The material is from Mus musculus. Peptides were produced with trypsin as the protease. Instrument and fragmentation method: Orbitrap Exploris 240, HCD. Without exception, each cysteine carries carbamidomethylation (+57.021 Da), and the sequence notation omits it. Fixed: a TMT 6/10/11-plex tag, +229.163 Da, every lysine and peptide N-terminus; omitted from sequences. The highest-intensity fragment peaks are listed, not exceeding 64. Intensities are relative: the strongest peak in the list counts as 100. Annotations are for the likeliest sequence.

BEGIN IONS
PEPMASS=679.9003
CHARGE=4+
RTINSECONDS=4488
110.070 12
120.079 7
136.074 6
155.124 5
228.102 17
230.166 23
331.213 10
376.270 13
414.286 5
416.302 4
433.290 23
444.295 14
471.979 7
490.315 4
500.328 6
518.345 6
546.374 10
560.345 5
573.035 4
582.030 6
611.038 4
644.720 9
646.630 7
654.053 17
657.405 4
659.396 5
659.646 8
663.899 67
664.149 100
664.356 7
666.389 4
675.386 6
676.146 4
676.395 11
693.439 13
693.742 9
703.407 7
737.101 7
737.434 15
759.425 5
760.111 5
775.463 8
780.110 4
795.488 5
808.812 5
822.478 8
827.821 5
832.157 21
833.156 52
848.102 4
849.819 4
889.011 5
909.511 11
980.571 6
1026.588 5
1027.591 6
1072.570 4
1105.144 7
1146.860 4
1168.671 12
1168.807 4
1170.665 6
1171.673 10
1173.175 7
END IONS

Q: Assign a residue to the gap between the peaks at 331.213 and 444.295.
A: The peaks are 113.082 apart, matching leucine or isoleucine (L/I) with residue mass 113.084.

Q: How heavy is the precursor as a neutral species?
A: Multiplying (m/z − 1.00728) by 4 gives a neutral mass of 2715.572 Da.

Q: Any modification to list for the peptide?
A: Yes, report oxidation on M6.

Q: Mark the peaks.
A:
y1 +K 376.270
y2 +G 433.290
y3 +L 546.374
y4 +F 693.439
y5 +E 822.478
y6 +S 909.511
y7 +Y 1072.570
b1 +T 331.213
b2 +I 444.295
b11 3+ 675.386
a2 416.302
precursor-CH4SO 4+ 663.899
Imm-F 120.079
Imm-Y 136.074
intact tag 230.166
precursor-CH4SO 4+ 13C 664.149

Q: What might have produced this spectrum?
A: TIPEKM[Oxidation]KLYSEFLGK - 0.99

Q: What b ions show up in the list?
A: b1, b2 and b11.

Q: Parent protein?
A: Glutathione S-transferase Mu 1 (Gstm1, P10649), residues 130 to 144.